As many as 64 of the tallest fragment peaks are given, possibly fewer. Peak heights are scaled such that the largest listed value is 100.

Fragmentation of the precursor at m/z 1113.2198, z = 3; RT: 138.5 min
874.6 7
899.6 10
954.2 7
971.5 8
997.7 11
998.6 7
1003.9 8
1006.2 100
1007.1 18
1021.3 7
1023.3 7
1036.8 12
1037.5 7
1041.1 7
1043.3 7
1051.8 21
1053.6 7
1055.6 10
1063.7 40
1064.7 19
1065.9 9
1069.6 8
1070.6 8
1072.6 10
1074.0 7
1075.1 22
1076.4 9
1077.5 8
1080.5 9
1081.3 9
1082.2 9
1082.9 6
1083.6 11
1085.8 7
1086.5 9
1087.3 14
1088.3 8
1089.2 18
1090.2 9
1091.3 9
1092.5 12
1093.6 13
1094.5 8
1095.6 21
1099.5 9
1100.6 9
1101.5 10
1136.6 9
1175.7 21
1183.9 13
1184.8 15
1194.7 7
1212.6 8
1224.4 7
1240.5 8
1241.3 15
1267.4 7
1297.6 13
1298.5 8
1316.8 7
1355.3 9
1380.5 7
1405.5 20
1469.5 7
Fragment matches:
ion	m/z
y8+	874.6
y10+ +FD	1136.6
y18++	1006.2
y19++ +D	1063.7
y23++	1297.6
y25++ +TD	1405.5
y26++ +Q	1469.5
b9+	971.5
b10+ +Q	1099.5
b11+ +I	1212.6
b20++	1101.5
Best candidate: DDVAQTDLLQIDPNFGSKEDFDSLLQSAKK 90%
Modifications: none | Theoretical neutral mass: 3336.6361 Da | Mass error: +0.4 ppm | Cleavages seen: 9 of 29 | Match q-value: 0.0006 | From protein: Amino acid transporter heavy chain SLC3A2 (SLC3A2, P08195) | Protein's organism: Homo sapiens | Residues the ladder does not order: D1-A4, T6-D7, P13-D20, F21-D22, S23-K30

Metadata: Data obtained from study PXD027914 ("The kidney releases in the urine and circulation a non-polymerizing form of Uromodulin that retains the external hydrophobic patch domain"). The analysed material came from Homo sapiens. Recorded for this sample: method: Orbitrap Fusion Lumos, trypsin digest, CID. Proteins were cut into peptides with trypsin. Fragmentation used: CID. The fragment scans are low resolution (about ±0.5 m/z).